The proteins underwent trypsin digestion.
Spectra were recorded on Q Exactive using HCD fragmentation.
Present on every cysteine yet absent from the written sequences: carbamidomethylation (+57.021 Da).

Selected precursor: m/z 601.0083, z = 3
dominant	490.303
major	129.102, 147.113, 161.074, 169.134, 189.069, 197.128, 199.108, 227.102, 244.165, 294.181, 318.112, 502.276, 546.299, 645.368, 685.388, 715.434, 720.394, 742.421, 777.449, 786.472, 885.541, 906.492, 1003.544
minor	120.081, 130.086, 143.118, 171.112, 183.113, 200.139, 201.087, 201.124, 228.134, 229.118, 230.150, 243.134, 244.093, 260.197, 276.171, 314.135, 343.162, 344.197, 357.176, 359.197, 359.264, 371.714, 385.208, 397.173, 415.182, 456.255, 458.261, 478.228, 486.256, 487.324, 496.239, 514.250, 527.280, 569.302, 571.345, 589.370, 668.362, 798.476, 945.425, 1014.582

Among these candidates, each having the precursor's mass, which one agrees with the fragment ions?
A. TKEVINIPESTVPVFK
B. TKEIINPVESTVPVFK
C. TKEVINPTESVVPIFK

A (TKEVINIPESTVPVFK). b and y ion matches: 15 for A, 9 for B and 7 for C.

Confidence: firm
Identified fragments:
mz,ion
147.113,y1+
294.181,y2+
197.128,y3++
490.303,y4+
589.370,y5+
777.449,y7+
906.492,y8+
1003.544,y9+
502.276,y9++
230.150,b2+
359.197,b3+
458.261,b4+
571.345,b5+
685.388,b6+
798.476,b7+
129.102,y1-H2O+
130.086,y1-NH3+
276.171,y2-H2O+
668.362,b6-NH3+
314.135,PES internal
344.197,PVF internal
385.208,STVP internal
415.182,PEST internal
514.250,PESTV internal
120.081,Imm-F